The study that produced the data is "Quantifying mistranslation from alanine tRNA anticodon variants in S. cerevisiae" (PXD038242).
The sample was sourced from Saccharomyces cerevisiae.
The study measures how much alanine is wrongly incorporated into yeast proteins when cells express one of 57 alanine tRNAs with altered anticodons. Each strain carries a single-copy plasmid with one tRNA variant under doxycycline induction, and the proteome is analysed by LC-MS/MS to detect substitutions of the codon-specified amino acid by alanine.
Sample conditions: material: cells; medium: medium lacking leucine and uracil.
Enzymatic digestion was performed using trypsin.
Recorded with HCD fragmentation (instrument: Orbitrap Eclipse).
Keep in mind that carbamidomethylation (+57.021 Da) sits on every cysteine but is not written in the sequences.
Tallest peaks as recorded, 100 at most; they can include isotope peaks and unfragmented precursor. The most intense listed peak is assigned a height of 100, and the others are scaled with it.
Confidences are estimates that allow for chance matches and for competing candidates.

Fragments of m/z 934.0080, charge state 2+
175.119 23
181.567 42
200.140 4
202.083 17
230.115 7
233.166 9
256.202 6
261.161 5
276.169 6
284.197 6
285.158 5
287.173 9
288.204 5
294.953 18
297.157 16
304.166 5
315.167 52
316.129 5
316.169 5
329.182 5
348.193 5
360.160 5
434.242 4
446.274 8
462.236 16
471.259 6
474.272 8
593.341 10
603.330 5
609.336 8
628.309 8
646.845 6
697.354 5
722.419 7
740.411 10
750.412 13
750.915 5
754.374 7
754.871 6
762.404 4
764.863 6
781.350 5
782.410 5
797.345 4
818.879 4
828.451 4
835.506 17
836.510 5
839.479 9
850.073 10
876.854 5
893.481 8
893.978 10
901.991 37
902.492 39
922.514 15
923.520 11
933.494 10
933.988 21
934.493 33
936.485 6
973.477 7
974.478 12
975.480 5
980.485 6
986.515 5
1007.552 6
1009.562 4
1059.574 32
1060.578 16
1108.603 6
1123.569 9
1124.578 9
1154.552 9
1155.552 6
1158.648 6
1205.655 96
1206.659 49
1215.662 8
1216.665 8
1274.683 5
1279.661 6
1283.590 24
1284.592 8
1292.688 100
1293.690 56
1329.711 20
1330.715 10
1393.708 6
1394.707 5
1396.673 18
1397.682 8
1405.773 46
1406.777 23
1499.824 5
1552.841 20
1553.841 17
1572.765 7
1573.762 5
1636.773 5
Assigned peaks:
* 175.119 = y1
* 202.083 = b2
* 233.166 = int. LF-CO
* 261.161 = int. LF
* 276.169 = y2
* 287.173 = a3
* 297.157 = b3-H2O
* 315.167 = b3
* 316.169 = b3 iso1
* 348.193 = int. SLF
* 434.242 = a4
* 446.274 = y3
* 462.236 = b4
* 603.330 = y10++
* 609.336 = y4
* 646.845 = y11++
* 722.419 = y5
* 835.506 = y6
* 836.510 = y6 iso1
* 1007.552 = y8
* 1108.603 = y9
* 1205.655 = y10
* 1206.659 = y10 iso1
* 1274.683 = y11-H2O
* 1292.688 = y11
* 1293.690 = y11 iso1
* 1405.773 = y12
* 1406.777 = y12 iso1
* 1552.841 = y13
* 1553.841 = y13 iso1
Putative peptide: NSLFISPTGDILYK[Acetyl]TR (99%)
Modified residues: acetylation on K14 | Calculated monoisotopic mass: 1865.9887 Da | Share of listed intensity explained: 48% | Source protein: Pheromone-regulated membrane protein 5 (PRM5, P40476) | Position in protein: 192-207 | Species: Saccharomyces cerevisiae | Precursor neutral mass: 1866.001 Da | Stretches of unproven order: N1-S2, G9-D10